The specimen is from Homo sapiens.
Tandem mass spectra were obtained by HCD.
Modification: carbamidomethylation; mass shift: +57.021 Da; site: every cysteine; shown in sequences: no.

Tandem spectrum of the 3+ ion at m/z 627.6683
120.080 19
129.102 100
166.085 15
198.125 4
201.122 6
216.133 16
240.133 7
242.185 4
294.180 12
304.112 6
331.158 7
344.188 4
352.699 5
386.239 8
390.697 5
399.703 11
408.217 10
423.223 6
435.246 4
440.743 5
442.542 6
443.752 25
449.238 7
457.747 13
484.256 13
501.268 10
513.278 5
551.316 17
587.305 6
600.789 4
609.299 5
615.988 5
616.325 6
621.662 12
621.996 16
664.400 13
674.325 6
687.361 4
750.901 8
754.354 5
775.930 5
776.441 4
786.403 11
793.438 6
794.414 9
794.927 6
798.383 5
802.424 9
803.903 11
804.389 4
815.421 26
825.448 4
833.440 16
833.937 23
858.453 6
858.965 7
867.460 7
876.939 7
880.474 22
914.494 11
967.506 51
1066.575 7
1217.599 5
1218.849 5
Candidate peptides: {"SKDKLDQVSSEIKEKF": "very high"}
Modifications: none | Bonds covered: 12 of 15 | Protein match: Very-long-chain 3-oxoacyl-CoA reductase (HSD17B12, Q53GQ0) | Protein positions: 83-98 | Organism: Homo sapiens | Order not shown by the fragments: S1-K2, K4-D6
Ion assignments:
y1: 166.09
y2: 294.18
y3: 423.22
y4: 551.32
y5: 664.40
y6: 793.44
y7: 880.47
y7 2+: 440.74
y8: 967.51
y8 2+: 484.26
y9: 1066.58
y13 2+: 775.93
y14 2+: 833.44
b2: 216.13
b3: 331.16
b6: 687.36
b6 2+: 344.19
b7: 815.42
b7 2+: 408.22
b8: 914.49
b8 2+: 457.75
b9 2+: 501.27
b11: 1217.60
b11 2+: 609.30
b14 2+: 794.41
b15 2+: 858.45
b2-H2O: 198.13
b7-NH3 2+: 399.70
b8-NH3 2+: 449.24
b11-NH3 2+: 600.79
parent-H2O 3+: 621.66
parent-NH3 3+: 622.00
int KL: 242.19
int SSE: 304.11
int KEK: 386.24
immonium F: 120.08
y14 2+ M+1: 833.94